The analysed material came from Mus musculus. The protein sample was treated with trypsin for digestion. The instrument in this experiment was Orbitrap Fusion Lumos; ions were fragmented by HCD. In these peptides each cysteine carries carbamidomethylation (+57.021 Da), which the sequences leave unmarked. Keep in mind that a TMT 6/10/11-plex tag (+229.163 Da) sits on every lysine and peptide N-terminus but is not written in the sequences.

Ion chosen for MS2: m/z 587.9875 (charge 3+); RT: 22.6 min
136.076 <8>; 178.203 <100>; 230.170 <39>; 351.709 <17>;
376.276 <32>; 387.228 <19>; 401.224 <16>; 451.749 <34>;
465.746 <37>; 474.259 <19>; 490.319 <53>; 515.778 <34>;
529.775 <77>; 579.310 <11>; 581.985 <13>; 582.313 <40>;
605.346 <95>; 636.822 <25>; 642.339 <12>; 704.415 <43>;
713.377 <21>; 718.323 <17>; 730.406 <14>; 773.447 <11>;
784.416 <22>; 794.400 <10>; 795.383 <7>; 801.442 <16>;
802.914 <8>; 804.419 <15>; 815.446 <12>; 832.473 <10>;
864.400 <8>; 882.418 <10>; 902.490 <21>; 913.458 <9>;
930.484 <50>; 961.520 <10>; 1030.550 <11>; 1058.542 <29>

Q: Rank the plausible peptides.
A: RESGAAEQVDNK
Confidence: near certain, 99%

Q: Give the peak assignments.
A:
605.346  y(3)
529.775  b(8)++
490.319  y(2)
930.484  b(7)
704.415  y(4)
582.313  precursor-NH3+++
230.170  tag ion
465.746  b(7)++
376.276  y(1)
1058.542  b(8)
636.822  b(10)++
784.416  b(6)-NH3
713.377  b(5)-NH3
902.490  a(7)
801.442  b(6)
401.224  b(6)++
730.406  b(5)
581.985  precursor-H2O+++
815.446  y(5)-NH3
642.339  b(4)-NH3
773.447  a(6)
1030.550  a(8)
579.310  b(9)++
832.473  y(5)
961.520  y(6)
913.458  b(7)-NH3

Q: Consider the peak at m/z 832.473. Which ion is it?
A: The peak at m/z 832.473 belongs to y(5), i.e. the last 5 residues (QVDNK), charge 1+.

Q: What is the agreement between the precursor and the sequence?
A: That is an error of -0.9 ppm, since the calculated m/z is 587.9880.

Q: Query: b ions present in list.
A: b5, b6, b7, b8, b9 and b10.